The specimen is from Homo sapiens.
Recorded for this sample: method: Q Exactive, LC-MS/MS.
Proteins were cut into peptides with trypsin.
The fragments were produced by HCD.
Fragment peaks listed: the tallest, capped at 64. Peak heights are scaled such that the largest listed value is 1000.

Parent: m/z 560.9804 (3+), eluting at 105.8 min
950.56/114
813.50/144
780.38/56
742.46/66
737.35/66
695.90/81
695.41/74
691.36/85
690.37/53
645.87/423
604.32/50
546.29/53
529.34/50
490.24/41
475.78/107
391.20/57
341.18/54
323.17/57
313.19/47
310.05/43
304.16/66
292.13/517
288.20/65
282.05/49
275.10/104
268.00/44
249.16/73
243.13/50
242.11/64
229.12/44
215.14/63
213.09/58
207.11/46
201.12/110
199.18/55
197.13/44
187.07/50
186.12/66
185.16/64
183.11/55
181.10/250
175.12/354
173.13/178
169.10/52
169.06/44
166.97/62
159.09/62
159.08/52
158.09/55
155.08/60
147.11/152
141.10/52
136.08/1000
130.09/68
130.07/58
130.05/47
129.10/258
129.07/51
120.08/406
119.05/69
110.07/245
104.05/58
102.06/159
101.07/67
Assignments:
  101.07 imm(Q)
  110.07 imm(H)
  136.08 imm(Y)
  155.08 internal-PG
  158.09 y(1)-17
  175.12 y(1)
  197.13 internal-VP
  242.11 internal-PGS
  275.10 b(2)-17
  288.20 y(2)
  292.13 b(2)
  341.18 internal-VPGS
  391.20 b(3)
  475.78 y(8)^2+
  529.34 y(4)
  645.87 y(12)^2+
  695.41 y(13)^2+
  742.46 y(6)
  813.50 y(7)
  950.56 y(8)
Peptide call: YQVPGSVHANVQLLR
Assignment confidence: 0.99
PTMs: none
Precursor mass error: +5.1 ppm
Matched intensity: 50%
Bond coverage: 8 of 14
Source protein: Phospholipase D1 (PLD1, Q13393)
Protein's organism: Homo sapiens
Measured neutral mass: 1679.919 Da
Order not fixed by the main ion series: Y1-Q2, P4-V7, N10-V11, Q12-L13